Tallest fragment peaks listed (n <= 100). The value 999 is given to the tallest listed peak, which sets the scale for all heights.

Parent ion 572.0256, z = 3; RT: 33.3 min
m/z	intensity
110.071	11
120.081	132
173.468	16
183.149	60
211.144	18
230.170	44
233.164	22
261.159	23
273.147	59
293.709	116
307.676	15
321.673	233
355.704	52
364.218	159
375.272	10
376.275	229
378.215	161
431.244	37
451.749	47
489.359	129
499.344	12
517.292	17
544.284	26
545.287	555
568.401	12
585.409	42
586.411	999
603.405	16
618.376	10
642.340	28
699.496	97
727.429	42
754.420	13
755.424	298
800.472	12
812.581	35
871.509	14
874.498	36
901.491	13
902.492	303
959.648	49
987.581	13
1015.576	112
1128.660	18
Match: [TMT6plex]-SNNPIFLLPLK[TMT6plex]
Confidence: 0.99
Molecular formula: C76[13C]8H138N16[15N]2O19 | Theoretical neutral mass: 1713.0595 Da | Precursor mass error: -2.6 ppm | Backbone bonds with an ion: 9 of 10 | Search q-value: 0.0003 | From protein: Probable Xaa-Pro aminopeptidase P (CTHT_0022480, G0S4E0) | Protein positions: 258-268 | Precursor neutral mass: 1713.055 Da | Order not fixed by the main ion series: S1-N2
Ions assigned: imm. F = 120.081, int(PI-CO) = 183.149, int(PI) = 211.144, whole tag = 230.170, int(IF-CO) = 233.164, int(IF) = 261.159, y3++ = 293.709, y1+ = 376.275, b2+ = 431.244, y2+ = 489.359, a3+ = 517.292, b3+ = 545.287, y3-H2O+ = 568.401, y3+ = 586.411, b4+ = 642.340, y4+ = 699.496, a5+ = 727.429, b5+ = 755.424, y5+ = 812.581, a6+ = 874.498, b6+ = 902.492, y6+ = 959.648, a7+ = 987.581, b7+ = 1015.576, b8+ = 1128.660

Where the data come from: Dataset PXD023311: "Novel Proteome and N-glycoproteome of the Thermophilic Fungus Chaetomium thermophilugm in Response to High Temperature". Organism: Thermochaetoides thermophila. Sample conditions: strain: CGMCC 3.17990; material: mycelium; medium: CCM medium; time: 3 days growth; temperature: 30, 50 and 55 °C mixed in one TMT set; fraction: 17. Protease: trypsin. The measurements used Q Exactive Plus as the mass spectrometer and HCD for fragmentation.